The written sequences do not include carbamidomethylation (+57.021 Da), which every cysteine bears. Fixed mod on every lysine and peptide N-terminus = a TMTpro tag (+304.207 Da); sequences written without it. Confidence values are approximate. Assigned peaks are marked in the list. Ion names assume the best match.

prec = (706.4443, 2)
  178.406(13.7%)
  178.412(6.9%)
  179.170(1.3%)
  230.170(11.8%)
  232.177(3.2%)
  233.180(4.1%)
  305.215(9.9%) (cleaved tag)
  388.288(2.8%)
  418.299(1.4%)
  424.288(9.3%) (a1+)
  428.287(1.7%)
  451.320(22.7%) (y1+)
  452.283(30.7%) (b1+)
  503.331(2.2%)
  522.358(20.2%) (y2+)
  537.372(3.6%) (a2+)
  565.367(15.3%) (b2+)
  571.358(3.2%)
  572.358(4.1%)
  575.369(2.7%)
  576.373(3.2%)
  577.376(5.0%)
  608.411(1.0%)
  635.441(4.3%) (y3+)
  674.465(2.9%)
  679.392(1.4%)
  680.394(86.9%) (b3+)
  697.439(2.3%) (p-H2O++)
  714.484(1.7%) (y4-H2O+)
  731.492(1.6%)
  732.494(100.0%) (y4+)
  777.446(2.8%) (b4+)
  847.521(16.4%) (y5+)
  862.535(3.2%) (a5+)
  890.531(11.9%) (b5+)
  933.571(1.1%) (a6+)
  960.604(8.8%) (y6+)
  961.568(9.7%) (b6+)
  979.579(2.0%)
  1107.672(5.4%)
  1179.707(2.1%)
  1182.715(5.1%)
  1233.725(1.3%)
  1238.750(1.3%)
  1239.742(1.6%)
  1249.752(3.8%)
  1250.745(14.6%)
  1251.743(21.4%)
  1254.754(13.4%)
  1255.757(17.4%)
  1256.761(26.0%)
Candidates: {"FIDPLAK": "99%"}
PTMs: only the fixed ones
Molecular formula: C55[13C]14H112N10[15N]4O16
Error: +0.6 ppm
Bond coverage: 6 of 6
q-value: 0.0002
Protein: DNA replication licensing factor MCM4 (MCM4, P33991)
Residues whose order the peaks leave open: none

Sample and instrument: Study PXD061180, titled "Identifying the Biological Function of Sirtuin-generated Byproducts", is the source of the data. Species of origin: Homo sapiens. Conditions of this sample: strain: HCT116; material: cell lysate; extract: soluble fraction after 48-58 °C heat gradient; multiplexed treatments: water control, O-acetyl-ADP-ribose, ADP-ribose, nicotinamide, NAD, AMP (1 mM each). The enzyme used for digestion was trypsin. Run on Orbitrap Fusion Lumos, fragmented with HCD.